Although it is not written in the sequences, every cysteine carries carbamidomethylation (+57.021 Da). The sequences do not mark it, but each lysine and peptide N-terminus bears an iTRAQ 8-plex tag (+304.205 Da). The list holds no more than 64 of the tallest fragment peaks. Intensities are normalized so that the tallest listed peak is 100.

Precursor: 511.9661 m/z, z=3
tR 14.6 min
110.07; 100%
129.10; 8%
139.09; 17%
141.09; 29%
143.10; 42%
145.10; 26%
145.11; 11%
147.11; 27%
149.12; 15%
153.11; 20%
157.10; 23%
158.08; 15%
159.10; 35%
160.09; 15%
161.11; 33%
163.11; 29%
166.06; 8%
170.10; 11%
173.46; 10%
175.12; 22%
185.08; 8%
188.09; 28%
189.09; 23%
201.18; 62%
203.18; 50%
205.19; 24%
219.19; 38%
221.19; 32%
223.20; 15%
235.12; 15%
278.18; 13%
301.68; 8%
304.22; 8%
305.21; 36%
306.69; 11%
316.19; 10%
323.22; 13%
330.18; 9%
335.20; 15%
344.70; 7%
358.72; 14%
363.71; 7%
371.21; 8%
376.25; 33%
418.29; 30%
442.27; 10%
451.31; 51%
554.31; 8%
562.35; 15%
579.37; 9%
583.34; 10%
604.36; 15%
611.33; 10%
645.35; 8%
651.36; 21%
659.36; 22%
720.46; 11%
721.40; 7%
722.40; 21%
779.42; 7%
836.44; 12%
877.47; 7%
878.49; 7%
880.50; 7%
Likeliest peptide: IHGGAGGTQK - 0.98
PTMs: only the fixed ones; Molecular formula: C52[13C]14H112N20[15N]2O19; Cleavages seen: 6 of 9; Measured neutral mass: 1532.876 Da; Residues the ladder does not order: A5-T8
Peak identities:
imm. H: 110.07
b(2)++: 278.18
tag ion: 305.21
b(3)++: 306.69
b(4)++: 335.20
b(1): 418.29
y(1): 451.31
y(2)-NH3: 562.35
y(2): 579.37

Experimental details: Organism(s): Sus scrofa domesticus. Recorded for this sample: run type: fraction series; strain: Duroc x Landrace x Large White crossbred; material: longissimus dorsi skeletal muscle; multiplexed diets: control (1.31% lysine), lysine deficiency (0.83% lysine), lysine rescue, pooled reference; fraction: 12. The protein sample was treated with trypsin for digestion. For these measurements the instrument was Orbitrap Fusion and fragmentation was done by HCD.